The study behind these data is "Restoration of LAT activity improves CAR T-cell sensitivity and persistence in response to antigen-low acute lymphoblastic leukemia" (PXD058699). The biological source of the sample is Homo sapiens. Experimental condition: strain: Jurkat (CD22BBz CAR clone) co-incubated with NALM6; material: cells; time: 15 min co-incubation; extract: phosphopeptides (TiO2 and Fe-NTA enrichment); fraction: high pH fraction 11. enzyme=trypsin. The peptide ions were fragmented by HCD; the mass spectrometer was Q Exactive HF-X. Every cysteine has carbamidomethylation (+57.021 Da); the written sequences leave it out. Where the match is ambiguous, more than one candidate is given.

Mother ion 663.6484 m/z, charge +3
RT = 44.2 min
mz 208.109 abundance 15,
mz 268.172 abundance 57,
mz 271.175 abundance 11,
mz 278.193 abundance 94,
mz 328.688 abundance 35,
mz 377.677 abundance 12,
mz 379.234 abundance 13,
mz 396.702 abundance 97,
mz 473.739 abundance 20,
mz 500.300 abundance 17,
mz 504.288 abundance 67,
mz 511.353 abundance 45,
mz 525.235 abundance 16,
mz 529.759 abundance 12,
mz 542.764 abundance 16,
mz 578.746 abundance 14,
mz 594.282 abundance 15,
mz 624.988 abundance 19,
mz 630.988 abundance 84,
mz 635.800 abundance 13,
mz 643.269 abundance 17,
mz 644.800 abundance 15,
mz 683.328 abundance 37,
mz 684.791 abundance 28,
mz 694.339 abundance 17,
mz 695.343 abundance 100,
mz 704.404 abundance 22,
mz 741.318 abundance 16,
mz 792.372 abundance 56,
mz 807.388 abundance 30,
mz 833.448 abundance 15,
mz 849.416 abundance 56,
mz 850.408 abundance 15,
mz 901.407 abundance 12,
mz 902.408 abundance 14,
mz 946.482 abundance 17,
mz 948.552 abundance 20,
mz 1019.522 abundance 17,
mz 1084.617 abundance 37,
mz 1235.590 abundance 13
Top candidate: R[Label:13C(6)]R[Label:13C(6)]FS[Phospho]DSEGEETVPEPR[Label:13C(6)], probability 0.99
Modified residues: a heavy SILAC label on R1, a heavy SILAC label on R2, phosphorylation on S4 and a heavy SILAC label on R16 | Formula: C60[13C]18H124N25O33P | Error: +5.0 ppm | Share of listed intensity explained: 42% | Cleavages seen: 6 of 15 | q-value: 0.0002 | Source protein: Battenin (CLN3, Q13286) | Residues: 9-24 | Organism: Homo sapiens | Measured neutral mass: 1987.923 Da | Order not fixed by the main ion series: R1-D5, S6-E7, G8-E9, T11-V12, P13-E14, P15-R16
Ions assigned: b4-H3PO4++ 271.18; y2+ 278.19; b5-H3PO4++ 328.69; b5++ 377.68; y4+ 504.29; b9-H3PO4++ 529.76; b9++ 578.75; b10-H3PO4++ 594.28; precursor-H3PO4+++ 630.99; b10++ 643.27; b11-H3PO4++ 644.80; b11-H2O++ 684.79; b12-H3PO4++ 694.34; y6+ 704.40; b14-H3PO4++ 807.39; y7+ 833.45; y9+ 1019.52; y11+ 1235.59